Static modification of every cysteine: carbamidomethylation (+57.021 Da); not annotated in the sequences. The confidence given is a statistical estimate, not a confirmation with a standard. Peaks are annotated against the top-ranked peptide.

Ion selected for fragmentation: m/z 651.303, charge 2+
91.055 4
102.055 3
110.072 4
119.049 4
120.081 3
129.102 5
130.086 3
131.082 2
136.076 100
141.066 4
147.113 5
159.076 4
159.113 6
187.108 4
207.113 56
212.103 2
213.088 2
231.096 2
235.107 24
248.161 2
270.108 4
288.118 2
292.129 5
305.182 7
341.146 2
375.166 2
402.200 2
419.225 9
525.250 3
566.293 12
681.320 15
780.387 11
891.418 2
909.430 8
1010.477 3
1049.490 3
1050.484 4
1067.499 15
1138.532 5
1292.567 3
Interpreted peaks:
147.11: y1
248.16: y2
305.18: y3
419.23: y4
566.29: y5
681.32: y6
780.39: y7
909.43: y8
1010.48: y9
1067.50: y10
1138.53: y11
235.11: b2
292.13: b3
129.10: y1-H2O
130.09: y1-NH3
402.20: y4-NH3
891.42: y8-H2O
1049.49: y10-H2O
525.25: y10-H2O(2+)
375.17: b4-H2O
207.11: a2
131.08: int GT-CO
141.07: int GT-H2O
159.08: int GT
213.09: int TE-H2O
231.10: int TE
270.11: int GTE-H2O
288.12: int GTE
102.06: Imm-E
120.08: Imm-F
136.08: Imm-Y
1050.48: y10-H2O M+1
Best candidate: YAGTEVDFNGTK, 99%
Species: Glycine max | Neutral mass: 1300.591 Da | Order not shown by the fragments: none

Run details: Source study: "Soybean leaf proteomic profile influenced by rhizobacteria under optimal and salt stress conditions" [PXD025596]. Sampled organism(s): Glycine max. Protease for the digest: trypsin. The mass spectrometer was Q Exactive HF.